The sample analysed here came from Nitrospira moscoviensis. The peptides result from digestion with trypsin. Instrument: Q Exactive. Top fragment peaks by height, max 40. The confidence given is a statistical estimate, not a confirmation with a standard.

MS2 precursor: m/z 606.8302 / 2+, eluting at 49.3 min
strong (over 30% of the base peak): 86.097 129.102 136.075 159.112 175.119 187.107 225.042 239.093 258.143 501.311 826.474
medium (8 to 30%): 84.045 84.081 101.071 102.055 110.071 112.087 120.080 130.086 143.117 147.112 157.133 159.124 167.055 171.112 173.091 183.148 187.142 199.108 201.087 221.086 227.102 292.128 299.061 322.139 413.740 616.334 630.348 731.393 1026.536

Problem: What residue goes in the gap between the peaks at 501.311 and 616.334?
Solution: Taking the difference yields 115.023, in agreement with aspartate (D), residue mass 115.027.

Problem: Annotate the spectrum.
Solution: y1 = 175.119, y5 = 501.311, y6 = 616.334, y8 = 826.474, y8²⁺ = 413.740, b2 = 187.107, b3 = 258.143, a2 = 159.112, int. VA-CO = 143.117, int. VA = 171.112, int. AE-CO = 173.091, int. EP-CO = 199.108, int. AE = 201.087, int. EP = 227.102, imm. E-H2O = 84.045, imm. L/I = 86.097, imm. E = 102.055, imm. R-NH3 = 112.087

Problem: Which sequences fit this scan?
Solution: SVAEPLDGGLVR (very high, 99%)

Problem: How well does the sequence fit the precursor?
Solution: The calculated m/z is 606.8328, so the error is -4.2 ppm.

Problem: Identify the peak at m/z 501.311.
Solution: The peak at m/z 501.311 is y5: the last 5 residues (GGLVR), charge 1+.

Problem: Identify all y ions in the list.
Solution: y1, y5, y6 and y8.

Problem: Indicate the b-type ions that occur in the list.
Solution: b2 and b3.